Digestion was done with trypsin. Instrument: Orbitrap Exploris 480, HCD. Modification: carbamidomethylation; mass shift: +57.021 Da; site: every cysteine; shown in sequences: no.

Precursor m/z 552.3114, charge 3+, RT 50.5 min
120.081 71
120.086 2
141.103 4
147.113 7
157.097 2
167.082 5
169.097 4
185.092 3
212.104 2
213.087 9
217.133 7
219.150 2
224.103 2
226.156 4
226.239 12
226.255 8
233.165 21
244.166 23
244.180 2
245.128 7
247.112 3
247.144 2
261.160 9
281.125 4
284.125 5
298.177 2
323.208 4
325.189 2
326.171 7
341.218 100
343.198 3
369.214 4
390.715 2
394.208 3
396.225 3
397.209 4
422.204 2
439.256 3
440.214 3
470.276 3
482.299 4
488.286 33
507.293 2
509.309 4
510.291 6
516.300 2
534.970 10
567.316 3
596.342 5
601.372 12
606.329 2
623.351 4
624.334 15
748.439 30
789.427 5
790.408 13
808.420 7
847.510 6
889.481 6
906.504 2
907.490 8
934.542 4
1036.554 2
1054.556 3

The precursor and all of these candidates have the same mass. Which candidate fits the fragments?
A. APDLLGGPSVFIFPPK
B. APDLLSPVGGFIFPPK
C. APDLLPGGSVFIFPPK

A, that is, APDLLGGPSVFIFPPK. Matches among the b and y ions: 18 for A, 12 for B and 15 for C.

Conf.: 0.99
Marked peaks: 120.08 [F immonium], 141.10 [a2], 147.11 [y1], 157.10 [PS-CO internal], 167.08 [PS-H2O internal], 169.10 [b2], 185.09 [PS internal], 212.10 [GGP internal], 213.09 [PD internal], 217.13 [FP-CO internal], 219.15 [VF-CO internal], 226.16 [y2-H2O], 233.17 [FI-CO internal], 244.17 [y2], 245.13 [FP internal], 247.14 [VF internal], 261.16 [FI internal], 284.13 [b3], 323.21 [y3-H2O], 325.19 [LGGP internal], 326.17 [PDL internal], 341.22 [y3], 369.21 [a4], 397.21 [b4], 439.26 [PDLL internal], 470.28 [y4-H2O], 482.30 [a5], 488.29 [y4], 507.29 [y9-H2O^2], 510.29 [b5], 516.30 [y9^2], 567.32 [b6], 596.34 [a7], 601.37 [y5], 606.33 [b7-H2O], 624.33 [b7], 748.44 [y6], 790.41 [b9-H2O], 808.42 [b9], 847.51 [y7], 889.48 [b10-H2O], 907.49 [b10], 934.54 [y8], 1036.55 [b11-H2O], 1054.56 [b11]